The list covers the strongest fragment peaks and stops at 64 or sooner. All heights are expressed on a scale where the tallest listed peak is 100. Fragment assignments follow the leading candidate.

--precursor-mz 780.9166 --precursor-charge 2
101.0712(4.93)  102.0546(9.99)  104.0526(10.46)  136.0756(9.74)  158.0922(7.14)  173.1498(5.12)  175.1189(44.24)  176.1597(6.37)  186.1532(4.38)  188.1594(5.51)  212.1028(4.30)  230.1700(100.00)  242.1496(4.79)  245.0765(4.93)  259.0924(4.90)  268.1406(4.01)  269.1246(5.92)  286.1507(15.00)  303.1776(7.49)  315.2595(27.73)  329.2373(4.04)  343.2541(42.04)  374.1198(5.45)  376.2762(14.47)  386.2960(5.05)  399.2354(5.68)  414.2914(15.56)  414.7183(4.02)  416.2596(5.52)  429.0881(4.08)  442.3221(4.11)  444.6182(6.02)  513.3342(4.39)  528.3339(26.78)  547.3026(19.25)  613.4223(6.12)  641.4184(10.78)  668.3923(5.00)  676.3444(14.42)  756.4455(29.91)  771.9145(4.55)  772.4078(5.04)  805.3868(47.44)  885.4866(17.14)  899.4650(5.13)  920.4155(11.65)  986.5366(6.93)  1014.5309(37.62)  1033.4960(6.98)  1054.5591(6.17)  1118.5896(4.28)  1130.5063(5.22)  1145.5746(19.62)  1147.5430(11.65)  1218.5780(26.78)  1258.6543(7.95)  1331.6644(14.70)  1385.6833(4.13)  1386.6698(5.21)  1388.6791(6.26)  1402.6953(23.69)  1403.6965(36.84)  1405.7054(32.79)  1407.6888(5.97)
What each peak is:
175.1189 y1
303.1776 y2
416.2596 y3
547.3026 y4
676.3444 y5
805.3868 y6
920.4155 y7
1033.4960 y8
1147.5430 y9
1218.5780 y10
343.2541 b1
414.2914 b2
528.3339 b3
641.4184 b4
756.4455 b5
885.4866 b6
1014.5309 b7
1145.5746 b8
1258.6543 b9
158.0922 y1-NH3
286.1507 y2-NH3
399.2354 y3-NH3
1130.5063 y9-NH3
315.2595 a1
386.2960 a2
613.4223 a4
986.5366 a7
771.9145 p-H2O++
772.4078 p-NH3++
242.1496 internal LQ
245.0765 internal DE
259.0924 internal EE
374.1198 internal DEE
101.0712 Imm-Q
102.0546 Imm-E
104.0526 Imm-M
230.1700 intact tag
Possible sequences:
1. (tmt)-LANIDEEMLQR 0.99
Modifications: a TMT 6/10/11-plex tag on the N-terminus
Molecular formula: C63[13C]4H114N17[15N]O22S
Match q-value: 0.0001
Protein match: Arginine--tRNA ligase, cytoplasmic (Rars1, P40329)
Order not fixed by the main ion series: none

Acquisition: Biological source: Rattus norvegicus. The study asks how glucose stimulation changes protein phosphorylation and kinase activity over time in insulin-secreting rat beta-cells. INS-1E cells were exposed to high glucose (16.7 mM) or kept at low glucose (2.5 mM) for 5, 30 and 60 min. Samples were TMT10plex-multiplexed, so each run holds several conditions, and both phospho-enriched and non-enriched fractions were analysed. RIPA lysis, TCEP reduction, iodoacetamide alkylation, methanol/chloroform precipitation, trypsin/LysC digestion, TMT10plex labelling and pooling, TiO2 phosphopeptide enrichment; nano RP-LC MS/MS on an LTQ Orbitrap Elite with C18 PepMap columns. Recorded for this sample: strain: INS-1E; material: cell lysate; medium: Krebs-Ringer bicarbonate HEPES buffer; multiplexed conditions: high glucose 16.7 mM and low glucose 2.5 mM at 5, 30 and 60 min. Proteolytic enzyme: trypsin. Note that the instrument was LTQ Orbitrap Elite.